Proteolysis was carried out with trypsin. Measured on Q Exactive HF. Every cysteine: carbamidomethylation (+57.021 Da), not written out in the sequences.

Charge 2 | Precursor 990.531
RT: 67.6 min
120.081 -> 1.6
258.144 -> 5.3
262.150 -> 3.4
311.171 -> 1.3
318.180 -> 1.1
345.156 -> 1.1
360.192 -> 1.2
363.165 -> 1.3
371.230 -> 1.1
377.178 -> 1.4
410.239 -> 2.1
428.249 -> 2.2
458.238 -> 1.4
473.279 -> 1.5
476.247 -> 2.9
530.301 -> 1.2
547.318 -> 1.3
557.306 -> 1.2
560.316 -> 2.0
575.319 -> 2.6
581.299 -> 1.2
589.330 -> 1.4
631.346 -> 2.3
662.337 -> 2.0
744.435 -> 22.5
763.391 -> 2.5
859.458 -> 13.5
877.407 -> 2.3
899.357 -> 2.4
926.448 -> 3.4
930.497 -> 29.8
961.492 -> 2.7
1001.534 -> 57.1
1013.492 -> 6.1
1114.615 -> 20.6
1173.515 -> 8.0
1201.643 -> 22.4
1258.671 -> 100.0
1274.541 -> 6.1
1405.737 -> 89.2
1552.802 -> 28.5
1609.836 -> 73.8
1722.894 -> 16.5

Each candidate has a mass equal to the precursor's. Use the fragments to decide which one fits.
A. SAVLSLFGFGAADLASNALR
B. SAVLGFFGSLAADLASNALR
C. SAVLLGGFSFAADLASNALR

B, SAVLGFFGSLAADLASNALR. In terms of matched b and y ions, the counts are 11 for A, 18 for B and 11 for C.

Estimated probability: 99%
Annotated peaks:
473.28  y4
560.32  y5
631.35  y6
744.44  y7
859.46  y8
930.50  y9
1001.53  y10
1114.62  y11
1201.64  y12
1258.67  y13
1405.74  y14
1552.80  y15
1609.84  y16
1722.89  y17
258.14  b3
371.23  b4
428.25  b5
575.32  b6
410.24  b5-18
557.31  b6-18
547.32  a6
318.18  int. LGF
120.08  imm. F
Probably co-isolated: GILGFTDEQVVSSDFTTCSYSSIVDSR, charge 3, m/z 990.79; its peaks: y2 262.15, y3 377.18, y4 476.25, b6 589.33, y7 763.39, y8 926.45, y9 1013.49, y10 1173.52